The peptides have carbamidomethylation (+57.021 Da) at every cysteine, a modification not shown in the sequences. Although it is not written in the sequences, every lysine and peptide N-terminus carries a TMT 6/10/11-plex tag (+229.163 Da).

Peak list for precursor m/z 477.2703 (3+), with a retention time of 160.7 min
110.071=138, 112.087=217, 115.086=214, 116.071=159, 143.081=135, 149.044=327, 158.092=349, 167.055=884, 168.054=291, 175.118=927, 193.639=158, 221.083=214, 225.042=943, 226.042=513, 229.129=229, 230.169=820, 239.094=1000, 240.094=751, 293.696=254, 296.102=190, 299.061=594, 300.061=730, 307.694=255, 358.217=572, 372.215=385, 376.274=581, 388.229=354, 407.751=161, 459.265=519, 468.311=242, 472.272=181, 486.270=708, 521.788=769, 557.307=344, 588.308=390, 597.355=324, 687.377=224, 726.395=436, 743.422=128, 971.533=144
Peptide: RVEEVEAAAAR
Estimated confidence: high
Runners-up: none close
Monoisotopic mass: 1428.7888 Da
Mass error: +0.2 ppm
Cleavages seen: 8 of 10
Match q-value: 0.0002
Measured neutral mass: 1428.789 Da
Peak identities: y1 = 175.118; y4 = 388.229; y5 = 459.265; y6 = 588.308; y7 = 687.377; b1(2+) = 193.639; b3(2+) = 307.694; b4 = 743.422; b4(2+) = 372.215; b6 = 971.533; b6(2+) = 486.270; b7(2+) = 521.788; b8(2+) = 557.307; y1-NH3 = 158.092; y2-NH3 = 229.129; b2-NH3 = 468.311; b3-NH3 = 597.355; b4-NH3 = 726.395; internal AA-CO = 115.086; internal AA = 143.081; immonium R-NH3 = 112.087; whole tag = 230.169

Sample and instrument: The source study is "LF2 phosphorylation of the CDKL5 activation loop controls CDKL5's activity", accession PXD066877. Derived from Chlamydomonas reinhardtii. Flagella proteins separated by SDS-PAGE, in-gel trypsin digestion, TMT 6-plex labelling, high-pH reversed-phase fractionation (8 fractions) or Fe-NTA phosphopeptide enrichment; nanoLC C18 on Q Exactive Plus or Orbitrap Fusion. Sample details: method: TMT 6-plex, Q Exactive Plus. The digest was prepared with trypsin. Fragment ions were generated by HCD.